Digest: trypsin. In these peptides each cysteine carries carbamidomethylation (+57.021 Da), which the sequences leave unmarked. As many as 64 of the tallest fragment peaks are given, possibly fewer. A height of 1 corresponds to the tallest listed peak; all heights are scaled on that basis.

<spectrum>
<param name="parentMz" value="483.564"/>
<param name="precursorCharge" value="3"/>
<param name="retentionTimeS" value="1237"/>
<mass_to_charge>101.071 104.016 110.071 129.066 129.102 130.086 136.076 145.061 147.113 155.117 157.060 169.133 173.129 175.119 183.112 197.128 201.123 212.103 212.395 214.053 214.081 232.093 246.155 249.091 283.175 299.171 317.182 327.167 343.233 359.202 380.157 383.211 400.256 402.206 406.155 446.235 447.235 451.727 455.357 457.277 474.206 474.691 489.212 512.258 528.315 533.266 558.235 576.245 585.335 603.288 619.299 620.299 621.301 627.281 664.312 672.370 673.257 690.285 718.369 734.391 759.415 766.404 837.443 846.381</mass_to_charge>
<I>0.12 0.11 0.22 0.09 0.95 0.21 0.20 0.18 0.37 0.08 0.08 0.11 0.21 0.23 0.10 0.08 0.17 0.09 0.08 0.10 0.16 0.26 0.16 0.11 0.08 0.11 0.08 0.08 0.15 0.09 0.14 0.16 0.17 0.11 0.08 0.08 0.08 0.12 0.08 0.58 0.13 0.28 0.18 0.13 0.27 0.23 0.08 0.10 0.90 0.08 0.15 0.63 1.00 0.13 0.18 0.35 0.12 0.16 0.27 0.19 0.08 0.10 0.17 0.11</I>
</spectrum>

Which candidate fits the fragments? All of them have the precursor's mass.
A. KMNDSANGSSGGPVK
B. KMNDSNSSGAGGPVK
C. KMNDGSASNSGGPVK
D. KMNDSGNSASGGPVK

KMNDSNSSGAGGPVK (B). A count of matched b and y ions gives 6 for A, 10 for B, 5 for C and 6 for D.

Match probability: 99%
Matched peaks:
| m/z | ion |
|---|---|
| 129.102 | y1-H2O |
| 130.086 | y1-NH3 |
| 147.113 | y1 |
| 212.103 | internal GGP |
| 214.081 | internal SSG-H2O |
| 232.093 | internal SSG |
| 343.233 | y3 |
| 380.157 | b7-H2O²⁺ |
| 400.256 | y4 |
| 457.277 | y5 |
| 489.212 | b4 |
| 528.315 | y6 |
| 558.235 | b5-H2O |
| 576.245 | b5 |
| 585.335 | y7 |
| 672.370 | y8 |
| 673.257 | b6-NH3 |
| 690.285 | b6 |